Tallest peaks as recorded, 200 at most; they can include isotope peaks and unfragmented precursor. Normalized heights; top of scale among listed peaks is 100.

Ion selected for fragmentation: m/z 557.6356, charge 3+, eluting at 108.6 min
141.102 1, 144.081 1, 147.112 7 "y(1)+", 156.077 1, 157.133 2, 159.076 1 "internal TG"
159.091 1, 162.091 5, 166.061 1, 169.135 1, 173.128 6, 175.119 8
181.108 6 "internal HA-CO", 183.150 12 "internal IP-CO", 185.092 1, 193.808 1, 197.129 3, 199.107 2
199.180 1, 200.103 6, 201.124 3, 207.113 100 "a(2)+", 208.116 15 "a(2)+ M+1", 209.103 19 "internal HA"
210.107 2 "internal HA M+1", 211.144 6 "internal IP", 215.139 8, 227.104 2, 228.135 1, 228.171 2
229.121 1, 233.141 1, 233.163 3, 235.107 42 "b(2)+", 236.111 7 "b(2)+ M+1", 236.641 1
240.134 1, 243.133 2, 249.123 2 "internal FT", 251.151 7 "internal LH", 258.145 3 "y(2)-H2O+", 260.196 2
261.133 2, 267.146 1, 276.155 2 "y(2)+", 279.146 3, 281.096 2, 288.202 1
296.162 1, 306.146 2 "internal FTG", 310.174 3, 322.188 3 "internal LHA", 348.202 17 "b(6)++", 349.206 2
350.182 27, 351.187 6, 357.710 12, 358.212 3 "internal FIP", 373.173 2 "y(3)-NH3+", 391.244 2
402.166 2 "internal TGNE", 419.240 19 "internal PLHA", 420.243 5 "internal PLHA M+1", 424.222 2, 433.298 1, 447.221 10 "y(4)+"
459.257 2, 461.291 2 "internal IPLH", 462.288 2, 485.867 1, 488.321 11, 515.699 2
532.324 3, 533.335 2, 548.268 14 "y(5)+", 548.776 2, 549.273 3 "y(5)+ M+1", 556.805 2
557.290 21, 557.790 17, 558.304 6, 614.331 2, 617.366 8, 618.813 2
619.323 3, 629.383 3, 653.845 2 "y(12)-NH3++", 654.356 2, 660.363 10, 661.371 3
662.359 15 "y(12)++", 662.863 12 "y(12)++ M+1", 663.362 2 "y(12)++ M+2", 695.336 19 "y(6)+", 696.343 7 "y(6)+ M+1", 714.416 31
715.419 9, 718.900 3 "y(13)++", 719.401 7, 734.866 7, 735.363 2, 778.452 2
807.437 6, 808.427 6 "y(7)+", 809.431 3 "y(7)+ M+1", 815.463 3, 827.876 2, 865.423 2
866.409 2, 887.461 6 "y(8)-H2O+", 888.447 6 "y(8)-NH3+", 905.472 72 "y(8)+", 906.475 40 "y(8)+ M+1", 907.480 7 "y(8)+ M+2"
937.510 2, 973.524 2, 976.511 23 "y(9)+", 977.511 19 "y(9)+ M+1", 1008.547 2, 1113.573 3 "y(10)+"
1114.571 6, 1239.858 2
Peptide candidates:
1. SFIPLHAPIFTGNEK (99%)
Modifications: none
Chemical formula: C79H119N19O21
Calculated mass: 1669.8828 Da
Precursor error: +1.3 ppm
Bonds covered: 11 of 14
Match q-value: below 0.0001
Species: Bdellovibrio bacteriovorus
Neutral mass: 1669.885 Da
Residues the ladder does not order: S1-F2, P4-L5, G12-N13

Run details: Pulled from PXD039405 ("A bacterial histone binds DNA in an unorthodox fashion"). Sample details: organism: Bdellovibrio bacteriovorus; material: cells; extract: whole cell extract; method: Q Exactive, HCD, 120 min gradient. The enzyme used for digestion was trypsin. How were the ions fragmented? By HCD.